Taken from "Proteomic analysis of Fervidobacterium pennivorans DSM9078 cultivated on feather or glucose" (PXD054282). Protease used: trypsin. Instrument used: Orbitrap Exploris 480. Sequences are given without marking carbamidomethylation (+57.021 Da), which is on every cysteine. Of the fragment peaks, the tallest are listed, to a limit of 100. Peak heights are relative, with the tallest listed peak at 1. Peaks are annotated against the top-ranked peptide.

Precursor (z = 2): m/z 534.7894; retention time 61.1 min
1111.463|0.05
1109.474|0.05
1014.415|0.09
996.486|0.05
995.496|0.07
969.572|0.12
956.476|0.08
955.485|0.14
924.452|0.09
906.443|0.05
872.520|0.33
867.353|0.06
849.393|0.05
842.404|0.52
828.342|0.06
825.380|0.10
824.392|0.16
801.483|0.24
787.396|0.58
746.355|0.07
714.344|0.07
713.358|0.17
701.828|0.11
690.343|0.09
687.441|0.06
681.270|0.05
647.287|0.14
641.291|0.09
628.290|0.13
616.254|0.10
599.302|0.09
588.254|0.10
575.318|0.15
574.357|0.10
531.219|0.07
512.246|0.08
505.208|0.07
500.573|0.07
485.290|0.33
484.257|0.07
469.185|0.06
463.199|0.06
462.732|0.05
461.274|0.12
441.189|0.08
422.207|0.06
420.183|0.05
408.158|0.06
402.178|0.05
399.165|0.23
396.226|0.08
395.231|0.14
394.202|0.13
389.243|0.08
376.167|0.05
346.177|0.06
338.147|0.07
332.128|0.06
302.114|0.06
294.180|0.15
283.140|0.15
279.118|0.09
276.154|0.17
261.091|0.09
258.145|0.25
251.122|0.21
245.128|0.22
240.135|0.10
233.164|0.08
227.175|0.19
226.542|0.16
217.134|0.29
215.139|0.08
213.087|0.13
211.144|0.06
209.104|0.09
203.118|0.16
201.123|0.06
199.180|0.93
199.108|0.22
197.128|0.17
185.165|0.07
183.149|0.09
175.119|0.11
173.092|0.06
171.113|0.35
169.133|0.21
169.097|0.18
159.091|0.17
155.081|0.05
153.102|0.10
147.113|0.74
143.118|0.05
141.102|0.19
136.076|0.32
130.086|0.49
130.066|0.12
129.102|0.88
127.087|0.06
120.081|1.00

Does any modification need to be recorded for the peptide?
None.

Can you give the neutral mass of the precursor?
The value is 1067.564 Da, the product of (m/z − 1.00728) and 2.

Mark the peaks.
- y1, 147.11
- y2, 294.18
- y3, 395.23
- y6, 713.36
- y7, 842.40
- y8, 955.49
- b2, 227.18
- y1-H2O, 129.10
- y1-NH3, 130.09
- y7-H2O, 824.39
- y7-NH3, 825.38
- a2, 199.18
- imm. F, 120.08

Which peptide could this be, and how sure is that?
LIENGFTFK
How sure: 99%
Likely also present: TPFMEAHPDWIEK/3 at m/z 534.25, with b2 199.11, y2 276.15, b3 346.18, y4 575.32, y5 690.34, y6 787.40, y7 924.45, y8 995.50